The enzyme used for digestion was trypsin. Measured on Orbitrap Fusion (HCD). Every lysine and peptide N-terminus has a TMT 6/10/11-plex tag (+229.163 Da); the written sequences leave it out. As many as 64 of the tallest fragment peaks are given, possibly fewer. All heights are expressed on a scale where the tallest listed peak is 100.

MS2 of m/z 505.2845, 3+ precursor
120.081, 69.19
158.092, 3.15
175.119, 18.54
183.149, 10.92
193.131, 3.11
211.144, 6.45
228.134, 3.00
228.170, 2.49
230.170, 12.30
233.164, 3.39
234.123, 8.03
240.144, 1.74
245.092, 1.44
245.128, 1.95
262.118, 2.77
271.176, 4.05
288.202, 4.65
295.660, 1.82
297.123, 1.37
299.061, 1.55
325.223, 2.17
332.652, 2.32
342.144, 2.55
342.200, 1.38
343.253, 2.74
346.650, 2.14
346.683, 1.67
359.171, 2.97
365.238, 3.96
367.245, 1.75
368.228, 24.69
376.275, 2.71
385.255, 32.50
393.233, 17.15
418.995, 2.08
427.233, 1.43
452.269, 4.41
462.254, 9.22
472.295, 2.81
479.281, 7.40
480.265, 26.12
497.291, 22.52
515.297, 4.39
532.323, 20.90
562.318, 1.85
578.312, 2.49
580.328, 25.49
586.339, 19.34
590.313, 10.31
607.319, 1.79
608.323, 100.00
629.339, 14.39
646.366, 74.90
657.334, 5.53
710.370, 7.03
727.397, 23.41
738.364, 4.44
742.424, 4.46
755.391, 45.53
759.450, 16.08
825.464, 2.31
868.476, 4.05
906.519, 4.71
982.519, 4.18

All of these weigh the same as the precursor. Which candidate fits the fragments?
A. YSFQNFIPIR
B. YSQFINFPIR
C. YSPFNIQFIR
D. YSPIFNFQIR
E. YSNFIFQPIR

(B)
How many b and y ions match? 8 for A, 14 for B, 4 for C, 4 for D and 6 for E.

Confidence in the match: confident
Annotated peaks: 175.119: y1 | 288.202: y2 | 385.255: y3 | 193.131: y3(2+) | 532.323: y4 | 646.366: y5 | 759.450: y6 | 906.519: y7 | 393.233: b1 | 480.265: b2 | 608.323: b3 | 755.391: b4 | 868.476: b5 | 982.519: b6 | 158.092: y1-17 | 271.176: y2-17 | 367.245: y3-18 | 368.228: y3-17 | 515.297: y4-17 | 629.339: y5-17 | 742.424: y6-17 | 462.254: b2-18 | 590.313: b3-18 | 738.364: b4-17 | 365.238: a1 | 452.269: a2 | 580.328: a3 | 727.397: a4 | 183.149: int(PI-28) | 211.144: int(PI) | 228.134: int(IN) | 234.123: int(NF-28) | 245.128: int(FP) | 262.118: int(NF) | 359.171: int(NFP) | 120.081: imm. F | 230.170: tag ion